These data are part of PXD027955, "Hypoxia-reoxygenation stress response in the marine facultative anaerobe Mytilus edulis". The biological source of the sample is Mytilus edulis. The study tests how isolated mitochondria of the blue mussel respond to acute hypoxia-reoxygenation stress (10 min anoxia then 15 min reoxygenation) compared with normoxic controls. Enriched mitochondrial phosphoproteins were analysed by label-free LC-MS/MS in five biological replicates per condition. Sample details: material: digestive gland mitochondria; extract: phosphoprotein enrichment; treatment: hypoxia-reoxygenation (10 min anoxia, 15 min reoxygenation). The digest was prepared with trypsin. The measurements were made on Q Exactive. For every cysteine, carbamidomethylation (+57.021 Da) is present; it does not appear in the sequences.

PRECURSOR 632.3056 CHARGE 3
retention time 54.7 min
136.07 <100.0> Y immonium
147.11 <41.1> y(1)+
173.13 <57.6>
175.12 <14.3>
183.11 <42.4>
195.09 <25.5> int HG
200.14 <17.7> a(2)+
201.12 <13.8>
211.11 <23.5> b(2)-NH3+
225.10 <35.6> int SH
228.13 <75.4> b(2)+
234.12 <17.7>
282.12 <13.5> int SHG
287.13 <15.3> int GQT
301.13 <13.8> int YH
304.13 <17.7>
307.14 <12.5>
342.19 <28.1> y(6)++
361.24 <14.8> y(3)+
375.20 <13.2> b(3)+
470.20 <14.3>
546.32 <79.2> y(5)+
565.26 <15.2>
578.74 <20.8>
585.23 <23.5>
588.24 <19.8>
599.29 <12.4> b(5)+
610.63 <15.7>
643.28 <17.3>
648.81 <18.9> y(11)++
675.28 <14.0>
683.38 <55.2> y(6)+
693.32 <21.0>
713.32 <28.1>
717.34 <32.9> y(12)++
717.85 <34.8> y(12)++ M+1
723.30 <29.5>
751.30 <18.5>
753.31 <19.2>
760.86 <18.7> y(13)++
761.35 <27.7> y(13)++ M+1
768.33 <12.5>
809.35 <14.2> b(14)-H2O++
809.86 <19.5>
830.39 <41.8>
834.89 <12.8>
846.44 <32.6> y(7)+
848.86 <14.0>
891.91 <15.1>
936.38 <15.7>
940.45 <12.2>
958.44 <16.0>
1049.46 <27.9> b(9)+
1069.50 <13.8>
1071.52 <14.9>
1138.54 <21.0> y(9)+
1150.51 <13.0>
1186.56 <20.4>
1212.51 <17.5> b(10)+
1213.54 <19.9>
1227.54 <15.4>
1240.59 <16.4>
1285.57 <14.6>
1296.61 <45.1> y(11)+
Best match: LNFSHGTYEYHGQTIK [almost certain, 99%]
Modified residues: none | Error: -3.2 ppm | Taxon: Mytilus edulis